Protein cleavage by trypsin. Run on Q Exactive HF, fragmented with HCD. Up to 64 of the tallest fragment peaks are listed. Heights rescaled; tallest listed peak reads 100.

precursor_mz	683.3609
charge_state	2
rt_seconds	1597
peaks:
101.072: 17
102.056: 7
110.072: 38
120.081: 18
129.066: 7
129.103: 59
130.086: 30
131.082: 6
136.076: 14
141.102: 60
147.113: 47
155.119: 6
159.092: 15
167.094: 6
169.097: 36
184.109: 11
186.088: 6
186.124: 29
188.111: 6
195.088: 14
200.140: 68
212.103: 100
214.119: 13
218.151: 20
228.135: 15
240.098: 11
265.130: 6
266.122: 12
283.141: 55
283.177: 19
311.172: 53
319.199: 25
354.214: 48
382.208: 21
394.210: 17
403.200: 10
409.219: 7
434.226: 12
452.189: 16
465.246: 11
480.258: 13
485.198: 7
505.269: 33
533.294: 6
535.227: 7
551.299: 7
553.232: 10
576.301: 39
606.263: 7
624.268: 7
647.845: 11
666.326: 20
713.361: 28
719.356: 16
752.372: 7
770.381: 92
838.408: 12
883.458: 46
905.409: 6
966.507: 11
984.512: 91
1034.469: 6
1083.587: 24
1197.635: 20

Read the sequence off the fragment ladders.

Converting the precursor at m/z 683.3609 (2+) to neutral mass gives 1364.707 Da.

Beginning at water plus a proton (19.018), read the y ions from the C-terminus:
y1 147.113: +128.095 = K
y2 218.151: +71.038 = A
y3 319.199: +101.048 = T
y4 434.226: +115.027 = D
y5 505.269: +71.043 = A
y6 576.301: +71.032 = A
y7 713.361: +137.060 = H
y8 770.381: +57.020 = G
y9 883.458: +113.077 = L/I
y10 984.512: +101.054 = T
y11 1083.587: +99.075 = V
y12 1197.635: +114.048 = N
Last y -> MH+ (whole peptide): 168.08 = possibly A + P

b series, read from the N-terminus, beginning at a proton (1.007):
b2 169.097: +168.090 = possibly A + P
b3 283.141: +114.044 = N
b4 382.208: +99.067 = V

Together the steps give <168.090>NVTLGHAADTAK, with each open stretch written as its mass. Read L as L or I.

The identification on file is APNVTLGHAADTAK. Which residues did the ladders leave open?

168.090 = AP (calculated 168.090)
The whole peptide comes to 1364.705 Da, against 1364.707 measured.

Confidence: almost certain
Fragment annotation:
147.113	y1
218.151	y2
319.199	y3
434.226	y4
505.269	y5
576.301	y6
713.361	y7
770.381	y8
883.458	y9
984.512	y10
1083.587	y11
1197.635	y12
647.845	y13^2
169.097	b2
283.141	b3
382.208	b4
129.103	y1-18
130.086	y1-17
200.140	y2-18
752.372	y8-18
966.507	y10-18
533.294	y11-18^2
265.130	b3-18
465.246	b5-18
141.102	a2
354.214	a4
167.094	internal-GH-28
184.109	internal-PN-28
186.124	internal-NV-28
195.088	internal-GH
212.103	internal-PN
214.119	internal-NV
311.172	internal-PNV
409.219	internal-TLGH
110.072	imm H